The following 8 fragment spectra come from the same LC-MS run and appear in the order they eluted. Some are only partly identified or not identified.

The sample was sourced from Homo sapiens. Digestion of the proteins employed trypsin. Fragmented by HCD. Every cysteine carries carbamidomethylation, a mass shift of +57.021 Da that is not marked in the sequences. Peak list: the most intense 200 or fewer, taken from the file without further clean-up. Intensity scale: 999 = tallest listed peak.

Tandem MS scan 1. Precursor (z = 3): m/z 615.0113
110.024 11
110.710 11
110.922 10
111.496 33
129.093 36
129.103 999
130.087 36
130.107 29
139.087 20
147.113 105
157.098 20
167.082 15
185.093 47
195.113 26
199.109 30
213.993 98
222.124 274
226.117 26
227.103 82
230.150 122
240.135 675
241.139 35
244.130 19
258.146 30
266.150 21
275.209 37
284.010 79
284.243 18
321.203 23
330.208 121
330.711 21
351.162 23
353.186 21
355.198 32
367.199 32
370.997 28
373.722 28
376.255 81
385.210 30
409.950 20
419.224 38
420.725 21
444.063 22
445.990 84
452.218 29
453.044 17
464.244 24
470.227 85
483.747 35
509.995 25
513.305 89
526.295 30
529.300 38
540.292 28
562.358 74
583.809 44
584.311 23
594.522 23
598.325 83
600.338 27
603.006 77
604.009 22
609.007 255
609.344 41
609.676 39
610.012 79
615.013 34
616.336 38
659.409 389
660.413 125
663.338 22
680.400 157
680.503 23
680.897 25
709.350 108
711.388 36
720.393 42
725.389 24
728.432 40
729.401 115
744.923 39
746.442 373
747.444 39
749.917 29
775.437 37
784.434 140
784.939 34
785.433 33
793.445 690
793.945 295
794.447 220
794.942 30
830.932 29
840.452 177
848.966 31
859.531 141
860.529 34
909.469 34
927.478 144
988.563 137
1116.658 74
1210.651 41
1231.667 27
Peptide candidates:
1. EKPEKDKEISPSVTKK (0.99)
Matched intensity: 78%
Protein match: RING1 and YY1-binding protein (RYBP, Q8N488)
Species: Homo sapiens
Residues whose order the peaks leave open: E1-K2, K5-D6, S12-V13
Explained peaks: 147.113: y1, 275.209: y2, 376.255: y3, 562.358: y5, 659.409: y6, 330.208: y6++, 746.442: y7, 373.722: y7++, 859.531: y8, 988.563: y9, 1116.658: y10, 680.400: y12++, 744.923: y13++, 793.445: y14++, 529.300: y14+++, 258.146: b2, 355.198: b3, 848.966: b15++, 129.103: y1-H2O, 130.087: y1-NH3, 321.203: y6-H2O++, 728.432: y7-H2O, 784.434: y14-H2O++, 240.135: b2-H2O, 709.350: b6-H2O, 419.224: b7-H2O++, 483.747: b8-H2O++, 540.292: b9-H2O++, 583.809: b10-H2O++, 725.389: b13-H2O++, 840.452: b15-NH3++, 230.150: a2, 609.007: p-H2O+++, 615.013: p+++, 157.098: int SP-CO, 167.082: int SP-H2O, 185.093: int SP, 199.109: int PE-CO, 227.103: int PE, 244.130: int KD, 385.210: int ISPS, 470.227: int PEKD, 513.305: int PSVTK, 130.107: y1-H2O iso1, 241.139: b2-H2O iso1, 330.711: y6++ iso1, 584.311: b10-H2O++ iso1, 609.344: p-H2O+++ iso1, 609.676: p-H2O+++ iso2, 610.012: p-H2O+++ iso3, 660.413: y6 iso1, 680.897: y12++ iso1, 747.444: y7 iso1, 784.939: y14-H2O++ iso1, 793.945: y14++ iso1, 794.447: y14++ iso2, 794.942: y14++ iso3, 860.529: y8 iso1

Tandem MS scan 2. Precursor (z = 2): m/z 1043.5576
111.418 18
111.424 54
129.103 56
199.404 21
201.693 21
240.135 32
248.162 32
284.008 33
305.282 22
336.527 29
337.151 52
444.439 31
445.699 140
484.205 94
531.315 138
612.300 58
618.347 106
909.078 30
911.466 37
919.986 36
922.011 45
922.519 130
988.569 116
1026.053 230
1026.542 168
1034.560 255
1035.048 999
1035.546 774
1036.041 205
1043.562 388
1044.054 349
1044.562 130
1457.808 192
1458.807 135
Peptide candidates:
1. QDKEKPEKDKEISPSVTK (0.90)
Matched intensity: 71%
Protein match: RING1 and YY1-binding protein (RYBP, Q8N488)
Species: Homo sapiens
Residues whose order the peaks leave open: Q1-D2, K3-K5, P6-D9, K10-I12, P14-V16, T17-K18
Explained peaks: 248.162: y2, 531.315: y5, 618.347: y6, 988.569: y9, 1457.808: y13, 922.011: y16++, 919.986: b16++, 129.103: y1-H2O, 484.205: b4-NH3, 612.300: b5-NH3, 911.466: b16-NH3++, 1034.560: p-H2O++, 1035.048: p-NH3++, 1043.562: p++, 1035.546: p-NH3++ iso1, 1036.041: p-NH3++ iso2, 1458.807: y13 iso1

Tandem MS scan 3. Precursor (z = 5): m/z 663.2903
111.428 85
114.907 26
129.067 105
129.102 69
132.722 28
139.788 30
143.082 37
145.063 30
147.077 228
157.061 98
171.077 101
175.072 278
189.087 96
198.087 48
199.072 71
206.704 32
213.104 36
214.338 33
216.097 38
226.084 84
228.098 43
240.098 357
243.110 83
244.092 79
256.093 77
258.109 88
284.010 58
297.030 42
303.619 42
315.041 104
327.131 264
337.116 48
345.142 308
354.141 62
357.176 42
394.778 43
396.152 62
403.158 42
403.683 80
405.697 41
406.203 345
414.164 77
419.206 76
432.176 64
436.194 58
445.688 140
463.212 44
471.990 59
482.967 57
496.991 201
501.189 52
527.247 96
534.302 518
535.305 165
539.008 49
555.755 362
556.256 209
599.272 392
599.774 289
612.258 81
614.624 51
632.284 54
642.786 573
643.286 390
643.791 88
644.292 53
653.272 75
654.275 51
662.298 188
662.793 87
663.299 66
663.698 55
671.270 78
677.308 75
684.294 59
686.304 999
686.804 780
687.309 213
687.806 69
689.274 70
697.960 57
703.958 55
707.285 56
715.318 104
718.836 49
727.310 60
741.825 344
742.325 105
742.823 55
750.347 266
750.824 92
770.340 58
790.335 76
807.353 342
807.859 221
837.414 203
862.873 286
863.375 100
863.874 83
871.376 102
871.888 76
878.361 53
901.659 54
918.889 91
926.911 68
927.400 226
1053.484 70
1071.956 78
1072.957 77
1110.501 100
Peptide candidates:
1. SSSTSSSTVTSSAGSEQQNQSSSGSESTDKGSSR (0.90)
Matched intensity: 68%
Protein match: RING1 and YY1-binding protein (RYBP, Q8N488)
Species: Homo sapiens
Residues whose order the peaks leave open: S3-A13, G14-Q17, N19-Q20, S25-E26, S27-D29, G31-R34
Explained peaks: 406.203: y4, 534.302: y5, 837.414: y8, 419.206: y8++, 1053.484: y10, 527.247: y10++, 1110.501: y11, 555.755: y11++, 599.272: y12++, 642.786: y13++, 686.304: y14++, 807.353: y16++, 871.376: y17++, 1071.956: y21++, 175.072: b2, 677.308: y14-H2O++, 741.825: y15-NH3++, 862.873: y17-NH3++, 926.911: y18-NH3++, 157.061: b2-H2O, 244.092: b3-H2O, 345.142: b4-H2O, 432.176: b5-H2O, 707.285: b8-H2O, 147.077: a2, 129.067: int AG, 145.063: int GS, 171.077: int ST-H2O, 189.087: int ST, 198.087: int QS-H2O, 216.097: int QS, 240.098: int EQ-H2O, 243.110: int QN, 258.109: int EQ, 535.305: y5 iso1, 556.256: y11++ iso1, 599.774: y12++ iso1, 643.286: y13++ iso1, 643.791: y13++ iso2, 644.292: y13++ iso3, 686.804: y14++ iso1, 687.309: y14++ iso2, 687.806: y14++ iso3, 742.325: y15-NH3++ iso1, 742.823: y15-NH3++ iso2, 807.859: y16++ iso1, 863.375: y17-NH3++ iso1, 863.874: y17-NH3++ iso2

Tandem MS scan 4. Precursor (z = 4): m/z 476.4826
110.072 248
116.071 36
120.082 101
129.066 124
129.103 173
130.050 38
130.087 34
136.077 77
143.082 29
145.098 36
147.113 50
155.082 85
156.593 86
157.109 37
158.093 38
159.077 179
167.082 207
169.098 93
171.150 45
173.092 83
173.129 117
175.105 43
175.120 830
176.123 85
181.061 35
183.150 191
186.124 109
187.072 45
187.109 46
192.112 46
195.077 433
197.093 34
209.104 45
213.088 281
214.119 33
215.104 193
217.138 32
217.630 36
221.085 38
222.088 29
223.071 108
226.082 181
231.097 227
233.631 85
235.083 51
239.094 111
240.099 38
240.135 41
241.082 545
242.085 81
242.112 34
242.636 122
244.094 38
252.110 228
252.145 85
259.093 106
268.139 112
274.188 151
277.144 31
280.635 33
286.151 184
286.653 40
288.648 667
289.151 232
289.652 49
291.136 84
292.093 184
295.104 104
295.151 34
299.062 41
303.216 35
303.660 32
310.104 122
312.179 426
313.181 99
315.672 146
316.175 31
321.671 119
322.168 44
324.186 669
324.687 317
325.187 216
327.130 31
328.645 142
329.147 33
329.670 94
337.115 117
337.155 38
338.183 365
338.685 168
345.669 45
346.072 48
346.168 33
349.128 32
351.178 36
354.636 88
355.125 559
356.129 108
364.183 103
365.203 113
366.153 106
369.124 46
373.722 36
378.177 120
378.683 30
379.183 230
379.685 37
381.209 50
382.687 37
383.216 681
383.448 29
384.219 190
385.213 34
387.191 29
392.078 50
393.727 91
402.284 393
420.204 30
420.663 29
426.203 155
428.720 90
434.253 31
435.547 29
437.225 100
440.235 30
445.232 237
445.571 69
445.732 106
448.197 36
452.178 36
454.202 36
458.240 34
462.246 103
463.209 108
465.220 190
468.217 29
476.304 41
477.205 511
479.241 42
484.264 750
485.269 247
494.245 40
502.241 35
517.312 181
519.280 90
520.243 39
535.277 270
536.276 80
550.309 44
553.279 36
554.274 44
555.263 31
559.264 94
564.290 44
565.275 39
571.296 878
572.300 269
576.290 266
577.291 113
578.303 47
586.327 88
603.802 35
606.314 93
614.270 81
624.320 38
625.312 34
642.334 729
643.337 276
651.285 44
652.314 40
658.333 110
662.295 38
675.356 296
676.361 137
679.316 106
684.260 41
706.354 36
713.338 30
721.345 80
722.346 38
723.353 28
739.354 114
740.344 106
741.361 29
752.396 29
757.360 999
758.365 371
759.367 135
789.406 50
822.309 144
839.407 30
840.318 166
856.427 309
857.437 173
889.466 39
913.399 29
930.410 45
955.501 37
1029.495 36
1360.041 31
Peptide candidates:
1. EENPLNHNVVDASTAHR (0.99)
Matched intensity: 55%
Protein match: BCL-6 corepressor (BCOR, Q6W2J9)
Species: Homo sapiens
Residues whose order the peaks leave open: P4-N6
Explained peaks: 175.120: y1, 312.179: y2, 156.593: y2++, 383.216: y3, 192.112: y3++, 484.264: y4, 242.636: y4++, 571.296: y5, 286.151: y5++, 642.334: y6, 321.671: y6++, 757.360: y7, 379.183: y7++, 856.427: y8, 428.720: y8++, 955.501: y9, 535.277: y10++, 603.802: y11++, 383.448: y14++++, 259.093: b2, 157.109: y1-H2O, 158.093: y1-NH3, 295.151: y2-NH3, 365.203: y3-H2O, 233.631: y4-H2O++, 554.274: y5-NH3, 277.144: y5-H2O++, 624.320: y6-H2O, 625.312: y6-NH3, 739.354: y7-H2O, 839.407: y8-NH3, 420.204: y8-NH3++, 652.314: y12-NH3++, 241.082: b2-H2O, 355.125: b3-H2O, 452.178: b4-H2O, 930.410: b8-H2O, 565.275: b10-NH3++, 231.097: a2, 145.098: int TA-CO, 155.082: int TA-H2O, 159.077: int AS, 173.092: int TA, 186.124: int NV-CO, 187.072: int DA, 187.109: int VD-CO, 209.104: int AH, 214.119: int NV, 215.104: int VD, 226.082: int EN-H2O, 244.094: int EN, 252.110: int NH, 325.187: int NPL, 351.178: int HNV, 366.153: int NHN, 462.246: int PLNH, 465.220: int NHNV, 479.241: int LNHN, 576.290: int PLNHN, 675.356: int PLNHNV, 110.072: imm. H, 176.123: y1 iso1, 242.085: b2-H2O iso1, 286.653: y5++ iso1, 313.181: y2 iso1, 356.129: b3-H2O iso1, 379.685: y7++ iso1, 384.219: y3 iso1, 485.269: y4 iso1, 572.300: y5 iso1, 577.291: int PLNHN iso1, 643.337: y6 iso1, 676.361: int PLNHNV iso1, 758.365: y7 iso1, 759.367: y7 iso2, 857.437: y8 iso1

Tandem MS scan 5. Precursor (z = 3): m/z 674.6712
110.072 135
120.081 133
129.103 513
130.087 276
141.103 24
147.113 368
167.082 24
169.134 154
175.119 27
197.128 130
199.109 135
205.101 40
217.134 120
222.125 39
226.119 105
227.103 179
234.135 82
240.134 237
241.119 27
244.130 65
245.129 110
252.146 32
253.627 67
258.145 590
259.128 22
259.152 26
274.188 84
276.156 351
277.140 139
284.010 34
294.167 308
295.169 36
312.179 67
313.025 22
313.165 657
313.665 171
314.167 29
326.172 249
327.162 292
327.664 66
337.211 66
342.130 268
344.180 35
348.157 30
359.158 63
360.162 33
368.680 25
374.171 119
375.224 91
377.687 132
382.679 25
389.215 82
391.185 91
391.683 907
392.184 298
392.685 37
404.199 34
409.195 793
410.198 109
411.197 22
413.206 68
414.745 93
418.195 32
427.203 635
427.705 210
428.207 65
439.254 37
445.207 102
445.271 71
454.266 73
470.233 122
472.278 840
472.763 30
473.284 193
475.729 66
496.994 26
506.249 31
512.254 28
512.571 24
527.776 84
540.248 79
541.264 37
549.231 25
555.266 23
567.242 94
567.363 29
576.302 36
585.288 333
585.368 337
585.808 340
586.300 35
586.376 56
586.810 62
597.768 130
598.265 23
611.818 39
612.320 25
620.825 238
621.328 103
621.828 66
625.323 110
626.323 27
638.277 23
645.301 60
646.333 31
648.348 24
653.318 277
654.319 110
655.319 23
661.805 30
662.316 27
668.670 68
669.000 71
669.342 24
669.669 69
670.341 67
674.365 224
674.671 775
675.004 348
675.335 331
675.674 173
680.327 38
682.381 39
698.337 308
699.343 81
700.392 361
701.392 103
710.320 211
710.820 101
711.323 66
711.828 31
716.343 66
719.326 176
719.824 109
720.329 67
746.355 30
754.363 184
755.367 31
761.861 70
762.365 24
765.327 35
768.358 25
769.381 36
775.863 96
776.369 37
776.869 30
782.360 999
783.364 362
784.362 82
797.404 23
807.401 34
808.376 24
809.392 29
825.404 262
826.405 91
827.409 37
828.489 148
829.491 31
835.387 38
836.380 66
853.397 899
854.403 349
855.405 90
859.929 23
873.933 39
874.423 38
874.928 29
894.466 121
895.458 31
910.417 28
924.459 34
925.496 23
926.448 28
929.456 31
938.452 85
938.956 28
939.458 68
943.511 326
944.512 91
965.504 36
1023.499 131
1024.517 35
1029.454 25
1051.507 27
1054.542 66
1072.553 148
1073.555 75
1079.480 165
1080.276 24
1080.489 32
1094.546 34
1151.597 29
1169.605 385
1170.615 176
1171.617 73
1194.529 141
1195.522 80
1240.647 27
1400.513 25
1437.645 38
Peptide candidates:
1. HRDPFEAPEDKDLPVEK (0.99)
Matched intensity: 81%
Protein match: BCL-6 corepressor (BCOR, Q6W2J9)
Species: Homo sapiens
Residues whose order the peaks leave open: H1-R2
Explained peaks: 147.113: y1, 276.156: y2, 375.224: y3, 472.278: y4, 585.368: y5, 700.392: y6, 828.489: y7, 414.745: y7++, 943.511: y8, 1072.553: y9, 1169.605: y10, 1240.647: y11, 620.825: y11++, 807.401: y14++, 294.167: b2, 409.195: b3, 205.101: b3++, 506.249: b4, 253.627: b4++, 653.318: b5, 327.162: b5++, 782.360: b6, 391.683: b6++, 853.397: b7, 427.203: b7++, 475.729: b8++, 1079.480: b9, 540.248: b9++, 1194.529: b10, 597.768: b10++, 661.805: b11++, 1437.645: b12, 719.326: b12++, 775.863: b13++, 873.933: b15++, 938.452: b16++, 129.103: y1-H2O, 130.087: y1-NH3, 258.145: y2-H2O, 259.128: y2-NH3, 454.266: y4-H2O, 682.381: y6-H2O, 925.496: y8-H2O, 1054.542: y9-H2O, 527.776: y9-H2O++, 1151.597: y10-H2O, 576.302: y10-H2O++, 611.818: y11-H2O++, 277.140: b2-NH3, 391.185: b3-H2O, 765.327: b6-NH3, 382.679: b6-H2O++, 835.387: b7-H2O, 836.380: b7-NH3, 418.195: b7-H2O++, 710.320: b12-H2O++, 929.456: b16-H2O++, 625.323: a5, 754.363: a6, 825.404: a7, 668.670: p-H2O+++, 674.671: p+++, 169.134: int PV-CO, 197.128: int PV, 199.109: int PE-CO, 217.134: int PF-CO, 227.103: int PE, 244.130: int DK, 245.129: int PF, 326.172: int DLP, 342.130: int PED, 348.157: int FEA, 359.158: int DKD, 374.171: int PFE, 439.254: int LPVE, 445.207: int PFEA, 698.337: int PEDKDL, 110.072: imm. H, 120.081: imm. F, 259.152: y2-H2O iso1, 295.169: b2 iso1, 327.664: b5++ iso1, 360.162: int DKD iso1, 392.184: b6++ iso1, 392.685: b6++ iso2, 410.198: b3 iso1, 427.705: b7++ iso1, 428.207: b7++ iso2, 473.284: y4 iso1, 586.376: y5 iso1, 598.265: b10++ iso1, 612.320: y11-H2O++ iso1, 621.328: y11++ iso1, 621.828: y11++ iso2, 626.323: a5 iso1, 654.319: b5 iso1, 655.319: b5 iso2, 669.000: p-H2O+++ iso1, 675.004: p+++ iso1, 675.335: p+++ iso2, 675.674: p+++ iso3, 699.343: int PEDKDL iso1, 701.392: y6 iso1, 710.820: b12-H2O++ iso1, 711.323: b12-H2O++ iso2, 711.828: b12-H2O++ iso3, 719.824: b12++ iso1, 720.329: b12++ iso2, 755.367: a6 iso1, 776.369: b13++ iso1, 776.869: b13++ iso2, 783.364: b6 iso1, 784.362: b6 iso2, 826.405: a7 iso1, 827.409: a7 iso2, 829.491: y7 iso1, 854.403: b7 iso1, 855.405: b7 iso2, 938.956: b16++ iso1, 944.512: y8 iso1, 1073.555: y9 iso1, 1080.489: b9 iso1, 1170.615: y10 iso1, 1171.617: y10 iso2, 1195.522: b10 iso1

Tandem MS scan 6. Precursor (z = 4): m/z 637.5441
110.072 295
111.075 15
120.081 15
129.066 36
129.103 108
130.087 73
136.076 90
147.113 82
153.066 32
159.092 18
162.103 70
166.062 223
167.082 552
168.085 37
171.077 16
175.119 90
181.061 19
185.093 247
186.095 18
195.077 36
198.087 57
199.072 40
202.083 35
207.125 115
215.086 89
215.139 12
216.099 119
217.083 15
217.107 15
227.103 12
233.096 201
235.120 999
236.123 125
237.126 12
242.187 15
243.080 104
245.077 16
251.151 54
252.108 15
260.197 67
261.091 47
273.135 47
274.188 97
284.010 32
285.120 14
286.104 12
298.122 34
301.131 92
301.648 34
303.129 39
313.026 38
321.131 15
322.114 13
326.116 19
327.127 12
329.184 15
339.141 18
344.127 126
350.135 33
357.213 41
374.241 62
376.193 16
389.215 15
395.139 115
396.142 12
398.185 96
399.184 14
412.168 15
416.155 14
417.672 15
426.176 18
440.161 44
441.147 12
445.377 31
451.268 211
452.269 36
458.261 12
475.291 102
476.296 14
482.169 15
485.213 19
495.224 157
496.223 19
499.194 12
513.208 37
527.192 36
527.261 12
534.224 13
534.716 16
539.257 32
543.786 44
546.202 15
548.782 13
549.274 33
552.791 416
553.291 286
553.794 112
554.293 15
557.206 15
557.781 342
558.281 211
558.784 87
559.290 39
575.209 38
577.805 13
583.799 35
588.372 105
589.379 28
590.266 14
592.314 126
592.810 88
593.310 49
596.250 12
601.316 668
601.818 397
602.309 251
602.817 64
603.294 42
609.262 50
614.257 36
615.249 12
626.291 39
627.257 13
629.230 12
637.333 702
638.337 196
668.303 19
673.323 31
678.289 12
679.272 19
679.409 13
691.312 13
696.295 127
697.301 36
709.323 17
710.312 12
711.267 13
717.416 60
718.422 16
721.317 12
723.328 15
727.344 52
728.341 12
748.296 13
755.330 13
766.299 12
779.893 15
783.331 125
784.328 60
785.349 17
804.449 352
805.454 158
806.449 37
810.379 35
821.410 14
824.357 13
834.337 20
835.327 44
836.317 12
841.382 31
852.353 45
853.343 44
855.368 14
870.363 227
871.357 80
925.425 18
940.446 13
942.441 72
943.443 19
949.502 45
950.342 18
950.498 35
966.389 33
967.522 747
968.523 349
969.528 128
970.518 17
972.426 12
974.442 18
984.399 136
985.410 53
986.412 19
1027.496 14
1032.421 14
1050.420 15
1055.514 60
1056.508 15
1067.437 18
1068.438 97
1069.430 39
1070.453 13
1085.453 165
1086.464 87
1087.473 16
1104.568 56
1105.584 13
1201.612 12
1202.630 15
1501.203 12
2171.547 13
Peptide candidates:
1. EMTNSSSNHLEDPHYSELTNLK selected as M+1 (0.90)
Matched intensity: 42%
Protein match: BCL-6 corepressor (BCOR, Q6W2J9)
Species: Homo sapiens
Residues whose order the peaks leave open: E1-M2, T3-H9, L10-D12
Explained peaks: 147.113: y1, 260.197: y2, 374.241: y3, 475.291: y4, 588.372: y5, 717.416: y6, 804.449: y7, 967.522: y8, 1104.568: y9, 552.791: y9++, 601.316: y10++, 779.893: y13++, 261.091: b2, 129.103: y1-H2O, 130.087: y1-NH3, 242.187: y2-H2O, 357.213: y3-NH3, 458.261: y4-NH3, 949.502: y8-H2O, 543.786: y9-H2O++, 592.314: y10-H2O++, 940.446: y16-NH3++, 243.080: b2-H2O, 344.127: b3-H2O, 233.096: a2, 285.120: int TNS-H2O, 303.129: int TNS, 321.131: int SNH-H2O, 329.184: int LTN, 339.141: int SNH, 398.185: int PHY, 426.176: int SSNH, 485.213: int PHYS, 495.224: int HLED, 513.208: int DPHY, 614.257: int PHYSE, 727.344: int PHYSEL, 110.072: imm. H, 136.076: imm. Y, 111.075: imm. H iso1, 399.184: int PHY iso1, 476.296: y4 iso1, 496.223: int HLED iso1, 553.291: y9++ iso1, 553.794: y9++ iso2, 554.293: y9++ iso3, 589.379: y5 iso1, 592.810: y10-H2O++ iso1, 593.310: y10-H2O++ iso2, 601.818: y10++ iso1, 718.422: y6 iso1, 728.341: int PHYSEL iso1, 805.454: y7 iso1, 950.498: y8-H2O iso1, 968.523: y8 iso1, 969.528: y8 iso2

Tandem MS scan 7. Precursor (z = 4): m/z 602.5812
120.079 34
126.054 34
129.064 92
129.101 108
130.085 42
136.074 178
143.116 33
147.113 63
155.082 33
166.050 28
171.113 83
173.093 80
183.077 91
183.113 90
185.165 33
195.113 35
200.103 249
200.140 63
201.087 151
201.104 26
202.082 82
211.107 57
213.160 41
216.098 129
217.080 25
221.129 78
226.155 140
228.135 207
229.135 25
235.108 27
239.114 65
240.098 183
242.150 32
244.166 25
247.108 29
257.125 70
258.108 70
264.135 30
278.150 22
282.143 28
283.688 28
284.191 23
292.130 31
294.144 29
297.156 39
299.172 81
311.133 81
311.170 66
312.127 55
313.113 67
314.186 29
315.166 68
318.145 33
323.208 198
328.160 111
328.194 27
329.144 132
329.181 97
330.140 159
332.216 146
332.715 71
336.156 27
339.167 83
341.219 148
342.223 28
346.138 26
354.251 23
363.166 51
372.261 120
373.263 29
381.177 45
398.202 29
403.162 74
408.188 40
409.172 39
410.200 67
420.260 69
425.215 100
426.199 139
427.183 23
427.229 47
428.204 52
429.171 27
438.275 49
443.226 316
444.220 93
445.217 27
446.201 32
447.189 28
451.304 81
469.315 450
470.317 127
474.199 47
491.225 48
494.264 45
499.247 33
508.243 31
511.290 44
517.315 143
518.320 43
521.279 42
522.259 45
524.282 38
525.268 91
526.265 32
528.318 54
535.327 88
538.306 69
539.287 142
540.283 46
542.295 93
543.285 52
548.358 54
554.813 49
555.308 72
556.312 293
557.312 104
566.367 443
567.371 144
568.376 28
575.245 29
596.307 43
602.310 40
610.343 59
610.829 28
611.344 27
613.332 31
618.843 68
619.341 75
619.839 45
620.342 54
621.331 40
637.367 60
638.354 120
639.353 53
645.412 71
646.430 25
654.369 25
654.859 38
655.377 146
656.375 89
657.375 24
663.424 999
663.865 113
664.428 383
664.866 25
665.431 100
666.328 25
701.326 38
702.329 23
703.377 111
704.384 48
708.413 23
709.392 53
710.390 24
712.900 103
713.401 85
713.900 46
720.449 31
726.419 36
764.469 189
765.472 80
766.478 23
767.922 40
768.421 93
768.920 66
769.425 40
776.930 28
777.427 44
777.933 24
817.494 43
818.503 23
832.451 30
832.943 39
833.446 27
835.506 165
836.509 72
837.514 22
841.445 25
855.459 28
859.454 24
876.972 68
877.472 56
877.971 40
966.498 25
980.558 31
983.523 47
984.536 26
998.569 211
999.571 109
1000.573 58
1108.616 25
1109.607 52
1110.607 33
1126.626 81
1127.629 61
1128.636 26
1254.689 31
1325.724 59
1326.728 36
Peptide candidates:
1. INSQLVAQQ[Deamidated]VAQQYATPPPPKK (0.85)
2. INSQLVAQ[Deamidated]QVAQQYATPPPPKK (0.15)
Matched intensity: 74%
Protein match: RING1 and YY1-binding protein (RYBP, Q8N488)
Species: Homo sapiens
Residues whose order the peaks leave open: I1-N2, P20-K21
Explained peaks for the first candidate: 147.113: y1, 372.261: y3, 469.315: y4, 566.367: y5, 283.688: y5++, 663.424: y6, 332.216: y6++, 764.469: y7, 835.506: y8, 998.569: y9, 1126.626: y10, 1254.689: y11, 1325.724: y12, 712.900: y13++, 777.427: y14++, 841.445: y15++, 876.972: y16++, 228.135: b2, 315.166: b3, 443.226: b4, 556.312: b5, 655.377: b6, 726.419: b7, 983.523: b9, 129.101: y1-H2O, 130.085: y1-NH3, 354.251: y3-H2O, 451.304: y4-H2O, 817.494: y8-H2O, 980.558: y9-H2O, 1108.616: y10-H2O, 1109.607: y10-NH3, 554.813: y10-H2O++, 555.308: y10-NH3++, 618.843: y11-H2O++, 654.859: y12-NH3++, 768.421: y14-H2O++, 832.451: y15-H2O++, 832.943: y15-NH3++, 211.107: b2-NH3, 297.156: b3-H2O, 425.215: b4-H2O, 426.199: b4-NH3, 539.287: b5-NH3, 637.367: b6-H2O, 638.354: b6-NH3, 708.413: b7-H2O, 709.392: b7-NH3, 966.498: b9-NH3, 200.140: a2, 528.318: a5, 155.082: int AT-H2O, 171.113: int VA, 173.093: int AT, 185.165: int LV-CO, 195.113: int PP, 200.103: int AQ, 202.082: int NS, 213.160: int LV, 216.098: int SQ, 226.155: int PK, 235.108: int YA, 242.150: int QL, 257.125: int QQ, 258.108: int QQ[Deamidated], 264.135: int QY-CO, 292.130: int QY, 299.172: int VAQ, 311.170: int SQL-H2O, 318.145: int YAT-H2O, 323.208: int PPK, 328.160: int AQQ, 329.144: int AQQ[Deamidated], 329.181: int SQL, 330.140: int NSQ, 336.156: int YAT, 341.219: int QLV, 363.166: int QYA, 420.260: int PPPK, 427.229: int VAQQ, 491.225: int AQQY, 517.315: int PPPPK, 136.074: imm. Y, 201.104: int AQ iso1, 229.135: b2 iso1, 332.715: y6++ iso1, 342.223: int QLV iso1, 373.263: y3 iso1, 470.317: y4 iso1, 518.320: int PPPPK iso1, 557.312: b5 iso1, 567.371: y5 iso1, 568.376: y5 iso2, 619.341: y11-H2O++ iso1, 619.839: y11-H2O++ iso2, 620.342: y11-H2O++ iso3, 639.353: b6-NH3 iso1, 656.375: b6 iso1, 657.375: b6 iso2, 664.428: y6 iso1, 665.431: y6 iso2, 710.390: b7-NH3 iso1, 713.401: y13++ iso1, 713.900: y13++ iso2, 765.472: y7 iso1, 766.478: y7 iso2, 768.920: y14-H2O++ iso1, 769.425: y14-H2O++ iso2, 777.933: y14++ iso1, 818.503: y8-H2O iso1, 833.446: y15-NH3++ iso1, 836.509: y8 iso1, 837.514: y8 iso2, 877.472: y16++ iso1, 877.971: y16++ iso2, 999.571: y9 iso1, 1000.573: y9 iso2, 1110.607: y10-NH3 iso1, 1127.629: y10 iso1, 1128.636: y10 iso2, 1326.728: y12 iso1

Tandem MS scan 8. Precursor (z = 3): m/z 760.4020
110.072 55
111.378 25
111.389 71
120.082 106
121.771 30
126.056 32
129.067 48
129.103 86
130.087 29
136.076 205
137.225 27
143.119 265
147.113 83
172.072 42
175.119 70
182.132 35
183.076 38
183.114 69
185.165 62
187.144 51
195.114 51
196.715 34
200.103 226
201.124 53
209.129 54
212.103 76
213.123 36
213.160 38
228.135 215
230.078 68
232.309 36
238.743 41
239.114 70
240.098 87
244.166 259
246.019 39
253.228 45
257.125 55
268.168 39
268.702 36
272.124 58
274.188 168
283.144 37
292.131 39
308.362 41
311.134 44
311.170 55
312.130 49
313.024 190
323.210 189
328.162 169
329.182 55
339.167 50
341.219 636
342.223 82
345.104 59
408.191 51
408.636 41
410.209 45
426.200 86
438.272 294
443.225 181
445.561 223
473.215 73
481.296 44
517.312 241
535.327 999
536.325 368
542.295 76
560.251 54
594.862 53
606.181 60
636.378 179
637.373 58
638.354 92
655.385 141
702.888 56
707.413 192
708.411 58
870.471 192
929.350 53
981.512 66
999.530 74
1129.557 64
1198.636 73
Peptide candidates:
1. INSQLVAQQVAQQ[Deamidated]YATPPPPK (0.55)
2. INSQLVAQQ[Deamidated]VAQQYATPPPPK (0.10)
3. INSQLVAQQVAQ[Deamidated]QYATPPPPK (0.10)
4. INSQLVAQ[Deamidated]QVAQQYATPPPPK (0.10)
Protein match: RING1 and YY1-binding protein (RYBP, Q8N488)
Species: Homo sapiens
Explained peaks for the first candidate: 147.113: y1, 244.166: y2, 341.219: y3, 438.272: y4, 535.327: y5, 268.168: y5++, 636.378: y6, 707.413: y7, 870.471: y8, 999.530: y9, 228.135: b2, 443.225: b4, 655.385: b6, 129.103: y1-H2O, 130.087: y1-NH3, 323.210: y3-H2O, 981.512: y9-H2O, 426.200: b4-NH3, 637.373: b6-H2O, 638.354: b6-NH3, 185.165: int LV-CO, 195.114: int PP, 200.103: int AQ, 213.160: int LV, 257.125: int QQ, 311.170: int SQL-H2O, 328.162: int AQQ, 329.182: int SQL, 136.076: imm. Y, 342.223: y3 iso1, 536.325: y5 iso1, 708.411: y7 iso1